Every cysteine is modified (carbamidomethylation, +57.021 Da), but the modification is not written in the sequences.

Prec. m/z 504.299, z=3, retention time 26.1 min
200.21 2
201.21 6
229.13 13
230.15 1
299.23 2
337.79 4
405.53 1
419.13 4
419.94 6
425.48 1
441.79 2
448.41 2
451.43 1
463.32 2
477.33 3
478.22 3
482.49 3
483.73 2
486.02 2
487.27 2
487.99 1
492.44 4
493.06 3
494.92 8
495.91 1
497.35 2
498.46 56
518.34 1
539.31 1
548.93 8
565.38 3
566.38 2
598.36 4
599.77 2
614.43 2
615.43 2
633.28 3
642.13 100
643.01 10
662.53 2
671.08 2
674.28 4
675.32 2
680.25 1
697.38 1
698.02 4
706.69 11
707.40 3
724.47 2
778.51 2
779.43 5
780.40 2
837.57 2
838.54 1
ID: VESVAAVLKPGDVVK
Probability: 0.99
Next best: none in contention
Chemical formula: C68H119N17O21
Monoisotopic mass: 1509.8766 Da
Share of listed intensity explained: 46%
Protein: 4-hydroxy-3-methylbut-2-enyl diphosphate reductase (ispH, A0AAC9W4U9)
Position in protein: 627-641
Measured neutral mass: 1509.875 Da
Residues the ladder does not order: A5-K15
Marked peaks: 201.21 is a2, 229.13 is b2, 548.93 is y11(2+), 598.36 is y12(2+), 642.13 is y13(2+), 706.69 is y14(2+), 837.57 is y8-H2O, 838.54 is y8-H2O+i

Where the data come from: This one is from Eubacterium limosum. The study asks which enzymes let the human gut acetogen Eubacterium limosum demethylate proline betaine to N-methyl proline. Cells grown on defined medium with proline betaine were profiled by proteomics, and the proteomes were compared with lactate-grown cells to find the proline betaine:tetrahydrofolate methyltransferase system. Sample details: strain: ATCC 8486; material: cells; medium: defined medium with 50 mM proline betaine; treatment: growth substrate proline betaine. Protease: trypsin. For these measurements the instrument was Orbitrap Fusion. Fragments were measured at unit resolution, so match them within 0.5 m/z.